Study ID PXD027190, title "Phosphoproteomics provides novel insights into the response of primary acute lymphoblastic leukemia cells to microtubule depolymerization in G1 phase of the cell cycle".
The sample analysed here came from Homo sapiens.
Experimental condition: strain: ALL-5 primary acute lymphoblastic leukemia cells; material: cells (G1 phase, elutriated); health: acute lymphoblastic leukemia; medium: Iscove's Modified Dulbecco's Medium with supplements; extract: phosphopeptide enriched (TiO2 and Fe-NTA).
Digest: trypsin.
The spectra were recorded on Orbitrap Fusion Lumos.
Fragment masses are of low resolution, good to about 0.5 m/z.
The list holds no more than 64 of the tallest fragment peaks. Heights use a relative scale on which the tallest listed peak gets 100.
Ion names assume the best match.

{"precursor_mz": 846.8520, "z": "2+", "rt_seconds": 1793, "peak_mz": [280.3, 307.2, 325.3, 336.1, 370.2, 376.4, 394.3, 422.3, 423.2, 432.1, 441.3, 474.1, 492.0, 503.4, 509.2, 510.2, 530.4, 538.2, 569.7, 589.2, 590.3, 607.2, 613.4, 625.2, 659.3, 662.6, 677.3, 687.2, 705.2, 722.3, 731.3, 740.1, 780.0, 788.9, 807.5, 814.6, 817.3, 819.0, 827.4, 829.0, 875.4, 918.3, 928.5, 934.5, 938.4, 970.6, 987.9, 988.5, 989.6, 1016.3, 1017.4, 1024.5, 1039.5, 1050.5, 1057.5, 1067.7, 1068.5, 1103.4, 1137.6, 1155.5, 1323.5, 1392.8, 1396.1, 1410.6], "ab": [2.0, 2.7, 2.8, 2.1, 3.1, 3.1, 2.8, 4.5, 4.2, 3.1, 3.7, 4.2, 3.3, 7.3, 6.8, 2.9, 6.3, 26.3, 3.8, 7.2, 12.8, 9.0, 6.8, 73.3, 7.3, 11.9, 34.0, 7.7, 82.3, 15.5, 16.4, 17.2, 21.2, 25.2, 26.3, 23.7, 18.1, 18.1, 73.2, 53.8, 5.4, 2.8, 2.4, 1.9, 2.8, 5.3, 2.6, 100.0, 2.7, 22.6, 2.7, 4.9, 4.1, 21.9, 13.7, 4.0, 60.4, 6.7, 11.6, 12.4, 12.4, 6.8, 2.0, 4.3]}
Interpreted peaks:
* 370.2 = y3 +SS[+79.9663]P
* 441.3 = y4 +A
* 538.2 = y5 +P
* 705.2 = y6 +S[+79.9663]
* 1016.3 = y9 +PTI
* 1103.4 = y10 +S
* 432.1 = b2 +[+229.1629]-SD
* 590.3 = b4 +AS
* 677.3 = b5 +S
* 875.4 = b7 +PT
* 988.5 = b8 +I
* 1155.5 = b9 +S[+79.9663]
* 1323.5 = b11 +PA
* 1410.6 = b12 +S
* 607.2 = y6-98
* 687.2 = y6-18
* 918.3 = y9-98
* 659.3 = b5-18
* 970.6 = b8-18
* 1057.5 = b9-98
* 1137.6 = b9-18
* 989.6 = b8+i
* 1017.4 = y9+i
Peptide matches:
1) [+229.1629]-SDASSPTIS[+79.9663]PASS[+79.9663]P	95%
Molecular formula: C61[13C]4H108N15[15N]O32P2
Calculated monoisotopic mass: 1691.6895 Da
Explained intensity: 40%
Bond coverage: 9 of 13
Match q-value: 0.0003
Protein match: Krueppel-like factor 13 (KLF13, Q9Y2Y9)
Protein positions: 275-288
Taxon: Homo sapiens
Neutral mass: 1691.689 Da